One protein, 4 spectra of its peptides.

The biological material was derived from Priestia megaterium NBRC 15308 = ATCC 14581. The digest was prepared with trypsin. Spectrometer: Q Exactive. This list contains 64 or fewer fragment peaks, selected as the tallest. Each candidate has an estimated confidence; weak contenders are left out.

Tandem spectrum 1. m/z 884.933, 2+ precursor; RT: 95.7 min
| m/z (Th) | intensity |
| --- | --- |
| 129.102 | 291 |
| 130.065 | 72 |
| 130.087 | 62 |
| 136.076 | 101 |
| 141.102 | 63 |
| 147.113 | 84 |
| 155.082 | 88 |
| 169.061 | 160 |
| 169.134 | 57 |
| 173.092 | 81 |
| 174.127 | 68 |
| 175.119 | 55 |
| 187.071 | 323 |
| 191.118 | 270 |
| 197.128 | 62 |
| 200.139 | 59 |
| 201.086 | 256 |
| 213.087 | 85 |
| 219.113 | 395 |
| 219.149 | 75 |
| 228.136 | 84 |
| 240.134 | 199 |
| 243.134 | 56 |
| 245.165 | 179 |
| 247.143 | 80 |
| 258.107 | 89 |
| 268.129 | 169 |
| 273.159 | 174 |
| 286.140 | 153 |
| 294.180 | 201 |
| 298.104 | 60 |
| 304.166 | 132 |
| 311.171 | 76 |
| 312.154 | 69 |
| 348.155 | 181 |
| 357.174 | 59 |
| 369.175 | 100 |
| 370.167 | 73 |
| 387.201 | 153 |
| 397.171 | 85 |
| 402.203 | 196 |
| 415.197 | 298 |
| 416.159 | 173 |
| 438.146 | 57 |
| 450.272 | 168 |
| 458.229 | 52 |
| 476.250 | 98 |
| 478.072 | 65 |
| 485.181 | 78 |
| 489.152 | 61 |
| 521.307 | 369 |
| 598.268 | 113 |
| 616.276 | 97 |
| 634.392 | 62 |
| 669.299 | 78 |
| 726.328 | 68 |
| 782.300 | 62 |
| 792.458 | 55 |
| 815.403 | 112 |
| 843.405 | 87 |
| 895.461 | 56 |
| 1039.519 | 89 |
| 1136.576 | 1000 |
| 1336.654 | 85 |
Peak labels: 147.113 (y1), 294.180 (y2), 450.272 (y4), 521.307 (y5), 634.392 (y6), 792.458 (y8), 895.461 (y9), 1039.519 (y11), 1136.576 (y12), 1336.654 (y14), 187.071 (b2), 286.140 (b3), 129.102 (y1-18), 130.087 (y1-17), 169.061 (b2-18), 268.129 (b3-18), 415.197 (b4-18), 228.136 (AGV internal), 304.166 (GVF internal), 348.155 (FAE internal), 416.159 (PGSCA internal)
Assignment: EGVFAEPGSCASIAGVFK
P(correct): 99%

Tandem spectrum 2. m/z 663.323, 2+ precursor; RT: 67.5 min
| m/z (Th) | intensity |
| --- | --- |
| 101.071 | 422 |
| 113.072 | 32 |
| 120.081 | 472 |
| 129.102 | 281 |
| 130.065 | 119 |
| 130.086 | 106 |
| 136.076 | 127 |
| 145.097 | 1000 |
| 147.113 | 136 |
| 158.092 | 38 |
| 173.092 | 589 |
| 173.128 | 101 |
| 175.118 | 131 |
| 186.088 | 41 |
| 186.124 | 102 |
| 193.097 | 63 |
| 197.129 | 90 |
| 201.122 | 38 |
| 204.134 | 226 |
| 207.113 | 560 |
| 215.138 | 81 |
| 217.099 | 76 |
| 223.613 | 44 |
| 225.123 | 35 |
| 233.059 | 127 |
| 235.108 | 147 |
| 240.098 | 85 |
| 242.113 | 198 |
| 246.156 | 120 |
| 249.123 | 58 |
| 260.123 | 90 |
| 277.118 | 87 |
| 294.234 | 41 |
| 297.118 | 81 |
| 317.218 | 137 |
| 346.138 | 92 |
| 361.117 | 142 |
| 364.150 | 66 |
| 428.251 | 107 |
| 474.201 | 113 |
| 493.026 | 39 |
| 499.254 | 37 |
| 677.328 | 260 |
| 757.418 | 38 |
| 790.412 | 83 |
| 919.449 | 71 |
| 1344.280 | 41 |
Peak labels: 147.113 (y1), 204.134 (y2), 317.218 (y3), 677.328 (y6), 790.412 (y7), 919.449 (y8), 173.092 (b2), 260.123 (b3), 129.102 (y1-18), 130.086 (y1-17), 186.124 (y2-18), 428.251 (y4-17), 242.113 (b3-18), 145.097 (a2), 207.113 (SF-28 internal), 217.099 (IC internal), 233.059 (CE internal), 235.108 (SF internal), 249.123 (FE-28 internal), 277.118 (FE internal), 346.138 (SFE-18 internal), 361.117 (CEQ internal), 364.150 (SFE internal), 474.201 (ICEQ internal), 101.071 (imm Q), 120.081 (imm F)
Assignment: TASFEICEQLGK
P(correct): 99%

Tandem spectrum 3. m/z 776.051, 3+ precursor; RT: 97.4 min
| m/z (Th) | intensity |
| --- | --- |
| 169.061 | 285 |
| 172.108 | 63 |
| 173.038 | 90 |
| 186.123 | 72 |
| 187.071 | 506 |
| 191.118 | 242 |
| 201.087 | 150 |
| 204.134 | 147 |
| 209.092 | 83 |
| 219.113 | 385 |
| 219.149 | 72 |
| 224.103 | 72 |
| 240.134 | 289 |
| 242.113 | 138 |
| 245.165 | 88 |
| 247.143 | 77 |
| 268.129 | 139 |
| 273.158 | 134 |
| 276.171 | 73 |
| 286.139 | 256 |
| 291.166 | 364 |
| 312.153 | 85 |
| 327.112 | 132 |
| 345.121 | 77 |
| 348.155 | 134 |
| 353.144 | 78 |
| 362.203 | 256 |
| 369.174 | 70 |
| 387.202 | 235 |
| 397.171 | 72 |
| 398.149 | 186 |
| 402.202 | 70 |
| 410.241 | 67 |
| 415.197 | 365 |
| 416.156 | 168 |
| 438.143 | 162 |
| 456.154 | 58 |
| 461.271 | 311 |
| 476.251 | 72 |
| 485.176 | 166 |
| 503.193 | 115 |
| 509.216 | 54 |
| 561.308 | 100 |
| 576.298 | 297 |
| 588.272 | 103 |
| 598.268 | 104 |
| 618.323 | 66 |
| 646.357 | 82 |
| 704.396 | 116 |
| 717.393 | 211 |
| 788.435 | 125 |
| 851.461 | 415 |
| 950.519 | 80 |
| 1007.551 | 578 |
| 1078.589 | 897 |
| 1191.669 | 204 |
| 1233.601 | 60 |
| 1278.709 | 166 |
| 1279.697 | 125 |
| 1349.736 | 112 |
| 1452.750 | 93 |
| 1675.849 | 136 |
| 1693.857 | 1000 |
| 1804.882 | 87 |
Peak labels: 204.134 (y2), 291.166 (y3), 362.203 (y4), 461.271 (y5), 576.298 (y6), 704.396 (y7), 851.461 (y8), 1007.551 (y10), 1078.589 (y11), 1191.669 (y12), 1278.709 (y13), 1349.736 (y14), 1452.750 (y15), 1693.857 (y18), 187.071 (b2), 286.139 (b3), 186.123 (y2-18), 273.158 (y3-18), 1675.849 (y18-18), 1804.882 (y19-18), 169.061 (b2-18), 268.129 (b3-18), 415.197 (b4-18), 191.118 (FA-28 internal), 201.087 (AE internal), 219.113 (FA internal), 219.149 (VF-28 internal), 224.103 (PGS-18 internal), 242.113 (PGS internal), 247.143 (VF internal), 276.171 (FK internal), 345.121 (PGSC internal), 348.155 (FAE internal), 416.156 (PGSCA internal), 503.193 (PGSCAS internal)
Assignment: EGVFAEPGSCASIAGVFKDVASGK
P(correct): 99%

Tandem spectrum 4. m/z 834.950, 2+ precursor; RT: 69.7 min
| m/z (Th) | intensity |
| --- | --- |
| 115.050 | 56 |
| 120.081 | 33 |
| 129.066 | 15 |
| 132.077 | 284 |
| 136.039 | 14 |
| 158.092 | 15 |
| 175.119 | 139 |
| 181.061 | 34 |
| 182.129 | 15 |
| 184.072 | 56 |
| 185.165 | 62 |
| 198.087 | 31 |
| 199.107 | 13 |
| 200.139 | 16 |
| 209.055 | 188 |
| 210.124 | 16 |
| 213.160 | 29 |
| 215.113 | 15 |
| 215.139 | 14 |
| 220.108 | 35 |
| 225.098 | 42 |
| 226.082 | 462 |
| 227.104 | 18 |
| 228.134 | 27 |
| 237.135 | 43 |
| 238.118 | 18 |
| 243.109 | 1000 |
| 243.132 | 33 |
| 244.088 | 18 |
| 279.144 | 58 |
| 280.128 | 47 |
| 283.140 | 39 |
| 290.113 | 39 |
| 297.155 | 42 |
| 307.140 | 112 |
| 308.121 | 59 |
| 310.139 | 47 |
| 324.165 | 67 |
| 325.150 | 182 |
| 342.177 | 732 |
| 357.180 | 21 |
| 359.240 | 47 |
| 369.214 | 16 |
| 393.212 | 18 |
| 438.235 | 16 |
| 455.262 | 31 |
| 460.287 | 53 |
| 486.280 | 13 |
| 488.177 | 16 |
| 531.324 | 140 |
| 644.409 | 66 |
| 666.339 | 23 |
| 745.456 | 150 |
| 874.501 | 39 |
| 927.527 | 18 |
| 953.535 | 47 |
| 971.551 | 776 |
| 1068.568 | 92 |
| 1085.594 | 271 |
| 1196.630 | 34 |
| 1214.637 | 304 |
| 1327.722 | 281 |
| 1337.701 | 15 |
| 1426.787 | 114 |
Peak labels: 175.119 (y1), 359.240 (y3), 460.287 (y4), 531.324 (y5), 644.409 (y6), 745.456 (y7), 874.501 (y8), 971.551 (y9), 486.280 (y9(2+)), 1085.594 (y10), 1214.637 (y11), 1327.722 (y12), 1426.787 (y13), 243.109 (b2), 342.177 (b3), 455.262 (b4), 158.092 (y1-17), 953.535 (y9-18), 1068.568 (y10-17), 1196.630 (y11-18), 225.098 (b2-18), 226.082 (b2-17), 324.165 (b3-18), 325.150 (b3-17), 438.235 (b4-17), 215.113 (a2), 185.165 (VI-28 internal), 199.107 (PE-28 internal), 200.139 (QV-28 internal), 213.160 (VI internal), 215.139 (TI internal), 227.104 (PE internal), 228.134 (QV internal), 243.132 (IE internal)
Assignment: NQVIENPETIATAIR
P(correct): 99%

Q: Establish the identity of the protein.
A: Threonine synthase (thrC, A0A0B6AS10).

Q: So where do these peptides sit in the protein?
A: TASFEICEQLGK (165-176), NQVIENPETIATAIR (226-240), EGVFAEPGSCASIAGVFK (280-297), EGVFAEPGSCASIAGVFKDVASGK (280-303).

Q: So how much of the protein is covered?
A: Covered: 51 of 354 residues = 14%.